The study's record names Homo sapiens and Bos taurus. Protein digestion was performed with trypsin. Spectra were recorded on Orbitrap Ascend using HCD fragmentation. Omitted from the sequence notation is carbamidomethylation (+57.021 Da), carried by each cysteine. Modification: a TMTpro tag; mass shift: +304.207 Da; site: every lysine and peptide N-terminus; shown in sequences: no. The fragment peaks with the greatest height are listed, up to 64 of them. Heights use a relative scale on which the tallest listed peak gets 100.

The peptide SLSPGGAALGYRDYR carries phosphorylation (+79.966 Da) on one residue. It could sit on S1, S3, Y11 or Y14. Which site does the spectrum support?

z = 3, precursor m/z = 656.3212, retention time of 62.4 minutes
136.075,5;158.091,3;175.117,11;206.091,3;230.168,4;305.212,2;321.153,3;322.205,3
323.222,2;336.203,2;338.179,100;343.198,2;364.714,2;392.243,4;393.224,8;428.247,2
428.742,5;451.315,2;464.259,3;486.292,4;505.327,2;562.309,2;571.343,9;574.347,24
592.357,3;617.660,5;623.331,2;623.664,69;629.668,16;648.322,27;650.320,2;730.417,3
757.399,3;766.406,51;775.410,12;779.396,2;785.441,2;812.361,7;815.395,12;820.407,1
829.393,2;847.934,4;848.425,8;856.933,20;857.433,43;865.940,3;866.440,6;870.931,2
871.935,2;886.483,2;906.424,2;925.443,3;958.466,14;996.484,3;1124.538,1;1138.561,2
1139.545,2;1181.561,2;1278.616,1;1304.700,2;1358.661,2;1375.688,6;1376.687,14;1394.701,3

Agreement with b1 at 392.243 and b2 at 505.327 is found for S3 but not for S1. Checked against y12²⁺ at 648.322 and y6 at 829.393: S3 fits, no fit for Y11. The fragment evidence, y2 at 338.179, y12²⁺ at 648.322 and b13²⁺ at 815.395, agrees with S3 but not with Y14. So it is S3: SLS[Phospho]PGGAALGYRDYR.

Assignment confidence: 99%
Peak assignments:
175.117,y1
338.179,y2
829.393,y6
648.322,y12²⁺
392.243,b1
505.327,b2
1358.661,b11
815.395,b13²⁺
158.091,y1-NH3
321.153,y2-NH3
812.361,y6-NH3
925.443,y7-NH3
996.484,y8-NH3
1124.538,y10-NH3
1181.561,y11-NH3
1278.616,y12-NH3
574.347,b3-H3PO4
785.441,b6-H3PO4
766.406,b13-H3PO4²⁺
847.934,b14-H3PO4²⁺
623.664,prec-H3PO4³⁺
650.320,prec-H2O³⁺
136.075,Imm-Y
305.212,intact tag